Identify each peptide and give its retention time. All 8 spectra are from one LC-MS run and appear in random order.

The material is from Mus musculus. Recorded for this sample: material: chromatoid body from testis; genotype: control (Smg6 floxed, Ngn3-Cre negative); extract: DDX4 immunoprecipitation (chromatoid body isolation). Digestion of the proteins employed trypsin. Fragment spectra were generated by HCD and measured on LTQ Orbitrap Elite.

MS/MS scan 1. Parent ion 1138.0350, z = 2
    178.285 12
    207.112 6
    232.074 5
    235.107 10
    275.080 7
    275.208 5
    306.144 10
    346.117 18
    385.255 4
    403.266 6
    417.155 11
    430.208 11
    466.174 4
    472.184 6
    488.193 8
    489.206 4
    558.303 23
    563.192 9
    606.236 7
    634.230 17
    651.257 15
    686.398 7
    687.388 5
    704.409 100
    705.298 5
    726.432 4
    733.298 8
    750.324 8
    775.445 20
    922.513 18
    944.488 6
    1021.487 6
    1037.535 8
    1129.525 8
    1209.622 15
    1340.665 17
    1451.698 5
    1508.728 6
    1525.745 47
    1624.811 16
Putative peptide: YAAC(+57.02)NAVGQMATDFAPGFQKK 99%
Assignments: y2 +KK at 275.21, y3 +Q at 403.27, y6 +PGF at 704.41, y7 +A at 775.45, y8 +F at 922.51, y9 +D at 1037.54, y11 +AT at 1209.62, y12 +M at 1340.67, y14 +GQ at 1525.75, y15 +V at 1624.81, b2 +YA at 235.11, b3 +A at 306.14, b4 +C(+57.02) at 466.17, b6 +NA at 651.26, b7 +V at 750.32, y3-H2O at 385.26, y6-NH3 at 687.39, y13-NH3 at 1451.70, y14-NH3 at 1508.73, b5-NH3 at 563.19, b6-NH3 at 634.23, b7-NH3 at 733.30, a2 at 207.11, parent-NH3^2 at 1129.53, int(AC(+57.02)) at 232.07, int(C(+57.02)N) at 275.08, int(AC(+57.02)N) at 346.12, int(AAC(+57.02)N) at 417.16, int(PGFQ) at 430.21, int(PGFQK) at 558.30
Elution time: 22.7 minutes

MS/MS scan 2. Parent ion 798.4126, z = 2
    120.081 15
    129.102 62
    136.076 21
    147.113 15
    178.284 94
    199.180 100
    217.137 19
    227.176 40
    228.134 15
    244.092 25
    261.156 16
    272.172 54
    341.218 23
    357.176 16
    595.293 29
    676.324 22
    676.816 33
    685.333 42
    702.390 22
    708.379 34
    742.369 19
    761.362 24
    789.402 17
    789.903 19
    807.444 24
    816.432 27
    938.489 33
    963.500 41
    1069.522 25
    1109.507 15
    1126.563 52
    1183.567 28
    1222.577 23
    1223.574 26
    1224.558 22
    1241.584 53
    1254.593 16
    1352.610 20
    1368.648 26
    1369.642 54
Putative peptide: LLQDYFNGRDLNK 99%
Assignments: y1 +K at 147.11, y2 +N at 261.16, y6 at 702.39, y7 +N at 816.43, y8 +F at 963.50, y9 +Y at 1126.56, y10 +D at 1241.58, y11 +Q at 1369.64, y11^2 at 685.33, b2 +LL at 227.18, b10 at 1222.58, y1-H2O at 129.10, y10-H2O at 1223.57, y10-NH3 at 1224.56, y11-NH3 at 1352.61, y11-H2O^2 at 676.32, y11-NH3^2 at 676.82, a2 at 199.18, parent-H2O^2 at 789.40, parent-NH3^2 at 789.90, int(LN) at 228.13, int(QD) at 244.09, int(LQD) at 357.18, F immonium at 120.08, Y immonium at 136.08
Elution time: 18.8 minutes

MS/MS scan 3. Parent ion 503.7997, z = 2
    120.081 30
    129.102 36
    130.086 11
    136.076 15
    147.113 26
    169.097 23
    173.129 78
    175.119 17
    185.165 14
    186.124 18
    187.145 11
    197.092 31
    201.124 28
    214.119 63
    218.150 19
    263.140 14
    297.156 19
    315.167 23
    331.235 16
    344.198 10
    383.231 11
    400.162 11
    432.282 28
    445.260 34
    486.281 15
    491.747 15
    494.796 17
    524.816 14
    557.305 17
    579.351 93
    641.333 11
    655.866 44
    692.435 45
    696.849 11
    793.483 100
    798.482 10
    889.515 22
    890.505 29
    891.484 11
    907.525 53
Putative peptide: VNTLFTLAK 99%
Assignments: y1 +K at 147.11, y2 +A at 218.15, y3 +L at 331.24, y4 +T at 432.28, y5 +F at 579.35, y6 +L at 692.44, y7 +T at 793.48, y8 +N at 907.53, b2 +VN at 214.12, b3 +T at 315.17, y1-H2O at 129.10, y1-NH3 at 130.09, y2-NH3 at 201.12, y8-H2O at 889.52, y8-NH3 at 890.51, y8-H2O^2 at 445.26, b2-NH3 at 197.09, b3-H2O at 297.16, b5-H2O at 557.31, a2 at 186.12, parent-H2O^2 at 494.80, F immonium at 120.08
Elution time: 20.2 minutes

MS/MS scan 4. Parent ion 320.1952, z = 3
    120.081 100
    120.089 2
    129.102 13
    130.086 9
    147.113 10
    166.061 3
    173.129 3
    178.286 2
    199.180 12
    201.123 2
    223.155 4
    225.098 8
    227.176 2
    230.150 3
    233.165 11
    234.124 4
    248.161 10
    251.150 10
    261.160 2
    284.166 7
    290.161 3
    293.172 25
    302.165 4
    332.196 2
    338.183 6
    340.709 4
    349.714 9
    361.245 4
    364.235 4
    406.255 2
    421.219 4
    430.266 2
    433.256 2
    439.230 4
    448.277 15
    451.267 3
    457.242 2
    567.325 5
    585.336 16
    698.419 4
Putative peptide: FLLHSLTK 99%
Assignments: y1 +K at 147.11, y2 +T at 248.16, y3 +L at 361.25, y4 +S at 448.28, y5 +H at 585.34, y5^2 at 293.17, y6 +L at 698.42, y6^2 at 349.71, y7^2 +L at 406.26, b2 +FL at 261.16, y1-H2O at 129.10, y1-NH3 at 130.09, y2-H2O at 230.15, y4-H2O at 430.27, y5-H2O at 567.33, y5-H2O^2 at 284.17, y6-H2O^2 at 340.71, a2 at 233.17, int(SL-CO) at 173.13, int(LL-CO) at 199.18, int(SL) at 201.12, int(LH-CO) at 223.16, int(HS) at 225.10, int(LL) at 227.18, int(LH) at 251.15, int(LHS) at 338.18, int(LLH) at 364.24, int(HSLT) at 439.23, int(LLHS) at 451.27, F immonium at 120.08
Elution time: 14.3 minutes

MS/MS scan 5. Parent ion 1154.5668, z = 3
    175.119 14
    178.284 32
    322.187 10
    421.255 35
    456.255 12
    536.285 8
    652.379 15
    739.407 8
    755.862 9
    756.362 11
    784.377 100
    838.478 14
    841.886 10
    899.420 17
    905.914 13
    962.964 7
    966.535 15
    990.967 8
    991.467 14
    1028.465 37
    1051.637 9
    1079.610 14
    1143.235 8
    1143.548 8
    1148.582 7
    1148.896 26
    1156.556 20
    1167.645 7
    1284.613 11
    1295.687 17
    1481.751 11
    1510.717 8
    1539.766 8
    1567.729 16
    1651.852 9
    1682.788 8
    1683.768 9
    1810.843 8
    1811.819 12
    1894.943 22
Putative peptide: GIREPVSVGALSEGEGLGADGPEQKEDTFDVFR 99%
Assignments: y1 +R at 175.12, y2 +F at 322.19, y3 +V at 421.26, y4 +D at 536.29, y7 +DTF at 899.42, y8 +E at 1028.47, y9 +K at 1156.56, y10 +Q at 1284.61, y12 +PE at 1510.72, y12^2 at 755.86, y13 +G at 1567.73, y13^2 at 784.38, y14 +D at 1682.79, y14^2 at 841.89, y16 +GA at 1810.84, y16^2 at 905.91, y18^2 +GL at 990.97, b4 at 456.26, b6 +PV at 652.38, b7 +S at 739.41, b8 +V at 838.48, b10 +GA at 966.54, b11 +L at 1079.61, b13 +SE at 1295.69, b15 +GE at 1481.75, b17 +GL at 1651.85, b20 +GAD at 1894.94, parent-NH3^3 at 1148.90, y12^2+i at 756.36, y18^2+i at 991.47
Elution time: 24.4 minutes

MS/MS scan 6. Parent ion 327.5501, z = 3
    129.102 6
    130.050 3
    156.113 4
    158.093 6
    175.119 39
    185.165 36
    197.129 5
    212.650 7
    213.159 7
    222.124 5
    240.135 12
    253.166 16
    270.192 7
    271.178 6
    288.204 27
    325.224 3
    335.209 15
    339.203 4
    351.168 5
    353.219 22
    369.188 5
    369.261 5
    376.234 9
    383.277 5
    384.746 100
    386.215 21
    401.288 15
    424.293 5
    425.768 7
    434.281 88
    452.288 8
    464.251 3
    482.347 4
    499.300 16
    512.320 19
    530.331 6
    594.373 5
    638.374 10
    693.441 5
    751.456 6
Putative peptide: LVLRIPNR 99%
Assignments: y1 +R at 175.12, y3 +PN at 386.22, y4 +I at 499.30, y6^2 +LR at 384.75, y7^2 +V at 434.28, b2 +LV at 213.16, b4 +LR at 482.35, y1-NH3 at 158.09, y3-NH3 at 369.19, y5-NH3 at 638.37, y6-NH3 at 751.46, y6-NH3^2 at 376.23, y7-NH3^2 at 425.77, a2 at 185.17, int(LR) at 270.19, int(VLR) at 369.26, int(LRI) at 383.28
Elution time: 14.7 minutes

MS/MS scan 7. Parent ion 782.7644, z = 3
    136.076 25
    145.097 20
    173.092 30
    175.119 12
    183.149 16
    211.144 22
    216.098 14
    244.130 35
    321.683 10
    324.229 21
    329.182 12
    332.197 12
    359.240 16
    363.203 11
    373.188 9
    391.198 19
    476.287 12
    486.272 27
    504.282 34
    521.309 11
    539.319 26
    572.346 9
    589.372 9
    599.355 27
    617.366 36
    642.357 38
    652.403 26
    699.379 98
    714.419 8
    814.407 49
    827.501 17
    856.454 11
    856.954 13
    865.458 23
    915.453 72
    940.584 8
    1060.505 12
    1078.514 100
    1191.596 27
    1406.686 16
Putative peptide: TAAFLLPILSQIYTDGPGEALR 99%
Assignments: y1 +R at 175.12, y3 +AL at 359.24, y6 +PGE at 642.36, y6^2 at 321.68, y7 +G at 699.38, y8 +D at 814.41, y9 +T at 915.45, y10 +Y at 1078.51, y11 +I at 1191.60, y13 +SQ at 1406.69, y16^2 +PIL at 865.46, b2 +TA at 173.09, b3 +A at 244.13, b4 +F at 391.20, b5 +L at 504.28, b6 +L at 617.37, b7 +P at 714.42, b8 +I at 827.50, b9 +L at 940.58, y10-H2O at 1060.51, y16-H2O^2 at 856.45, y16-NH3^2 at 856.95, b4-H2O at 373.19, b5-H2O at 486.27, b6-H2O at 599.36, a2 at 145.10, a4 at 363.20, a5 at 476.29, a6 at 589.37, int(LP-CO) at 183.15, int(LP) at 211.14, int(SQ) at 216.10, int(LLP) at 324.23, int(LSQ) at 329.18, int(AFL) at 332.20, int(PILSQ) at 539.32, int(PILSQI) at 652.40, Y immonium at 136.08
Elution time: 37.5 minutes

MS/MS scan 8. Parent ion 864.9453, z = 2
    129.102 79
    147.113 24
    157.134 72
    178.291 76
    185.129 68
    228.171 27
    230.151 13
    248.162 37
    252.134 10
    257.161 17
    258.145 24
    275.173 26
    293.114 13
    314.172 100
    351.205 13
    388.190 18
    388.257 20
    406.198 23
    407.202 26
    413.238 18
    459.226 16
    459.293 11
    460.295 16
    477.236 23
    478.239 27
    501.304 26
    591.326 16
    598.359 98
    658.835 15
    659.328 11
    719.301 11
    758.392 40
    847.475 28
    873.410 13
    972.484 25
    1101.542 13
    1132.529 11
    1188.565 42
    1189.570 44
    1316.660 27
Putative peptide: AIEVKSEVDC(+57.02)PPGVTK 99%
Assignments: y1 +K at 147.11, y2 +T at 248.16, y5 +PGV at 501.30, y6 +P at 598.36, y7 +C(+57.02) at 758.39, y8 +D at 873.41, y9 +V at 972.48, y10 +E at 1101.54, y11 +S at 1188.57, y12 +K at 1316.66, y12^2 at 658.84, b2 +AI at 185.13, b3 +E at 314.17, b4 +V at 413.24, y1-H2O at 129.10, y2-H2O at 230.15, y9-NH3^2 at 478.24, a2 at 157.13, int(VK) at 228.17, int(PPG) at 252.13, int(GVT) at 258.15, int(PPGV) at 351.21, y11+i at 1189.57
Elution time: 12.5 minutes